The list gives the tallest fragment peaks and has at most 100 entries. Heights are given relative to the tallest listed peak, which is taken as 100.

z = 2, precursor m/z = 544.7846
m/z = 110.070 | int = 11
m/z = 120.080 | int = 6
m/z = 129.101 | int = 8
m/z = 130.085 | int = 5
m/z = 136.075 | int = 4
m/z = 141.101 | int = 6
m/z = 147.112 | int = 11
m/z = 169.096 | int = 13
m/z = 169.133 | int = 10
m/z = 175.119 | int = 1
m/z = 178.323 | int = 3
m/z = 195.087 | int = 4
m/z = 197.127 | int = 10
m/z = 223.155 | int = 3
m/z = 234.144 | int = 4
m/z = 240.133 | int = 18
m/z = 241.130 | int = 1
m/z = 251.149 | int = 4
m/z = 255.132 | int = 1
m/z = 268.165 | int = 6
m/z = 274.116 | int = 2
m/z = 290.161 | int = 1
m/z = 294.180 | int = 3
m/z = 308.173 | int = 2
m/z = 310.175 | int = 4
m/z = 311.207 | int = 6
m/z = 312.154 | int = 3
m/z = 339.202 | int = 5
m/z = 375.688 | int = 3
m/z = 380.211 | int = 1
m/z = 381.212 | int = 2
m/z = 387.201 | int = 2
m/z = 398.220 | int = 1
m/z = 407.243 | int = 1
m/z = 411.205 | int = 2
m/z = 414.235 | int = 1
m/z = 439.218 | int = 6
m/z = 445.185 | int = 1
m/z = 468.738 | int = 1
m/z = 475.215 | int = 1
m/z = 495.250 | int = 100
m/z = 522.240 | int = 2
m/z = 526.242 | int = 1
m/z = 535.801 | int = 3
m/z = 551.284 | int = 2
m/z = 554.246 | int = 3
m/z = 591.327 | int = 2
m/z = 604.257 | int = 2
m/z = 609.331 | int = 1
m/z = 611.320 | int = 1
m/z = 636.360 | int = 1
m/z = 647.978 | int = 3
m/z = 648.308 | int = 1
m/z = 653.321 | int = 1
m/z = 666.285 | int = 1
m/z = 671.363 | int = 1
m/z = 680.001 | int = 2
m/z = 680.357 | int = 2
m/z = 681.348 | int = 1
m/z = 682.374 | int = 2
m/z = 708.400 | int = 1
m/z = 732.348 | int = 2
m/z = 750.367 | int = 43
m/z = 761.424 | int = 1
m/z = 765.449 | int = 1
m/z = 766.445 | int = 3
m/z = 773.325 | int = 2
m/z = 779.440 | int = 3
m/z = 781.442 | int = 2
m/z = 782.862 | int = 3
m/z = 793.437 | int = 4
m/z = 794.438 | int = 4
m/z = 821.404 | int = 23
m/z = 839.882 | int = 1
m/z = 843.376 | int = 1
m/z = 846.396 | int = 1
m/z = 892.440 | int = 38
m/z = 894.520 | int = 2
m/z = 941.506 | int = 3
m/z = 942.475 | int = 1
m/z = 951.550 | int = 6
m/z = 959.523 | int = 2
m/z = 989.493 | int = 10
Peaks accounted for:
mz,ion
147.112,y1
439.218,y3
554.246,y4
653.321,y5
750.367,y6
375.688,y6 2+
821.404,y7
411.205,y7 2+
892.440,y8
989.493,y9
495.250,y9 2+
197.127,b2
268.165,b3
339.202,b4
129.101,y1-H2O
130.085,y1-NH3
732.348,y6-H2O
169.133,a2
311.207,a4
141.101,PA-CO internal
169.096,PA internal
240.133,PAA internal
312.154,PVD internal
475.215,PVDY internal
551.284,PAAPVD internal
604.257,PVDYE internal
136.075,immonium Y
Candidates, best first:
1) VPAAPVDYEK 98%
Modified residues: none
Chemical formula: C50H77N11O16
Error: -0.3 ppm
Intensity explained: 73%
Order taken from the database: Y8-E9

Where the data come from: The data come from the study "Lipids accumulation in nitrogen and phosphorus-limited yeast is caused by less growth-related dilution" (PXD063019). The study's record names Yarrowia lipolytica and Rhodotorula toruloides. The sample: strain: IFO0880; material: cells; method: label-free data-dependent acquisition, Orbitrap Fusion Lumos. Digestion was done with trypsin. MS/MS fragmentation: HCD.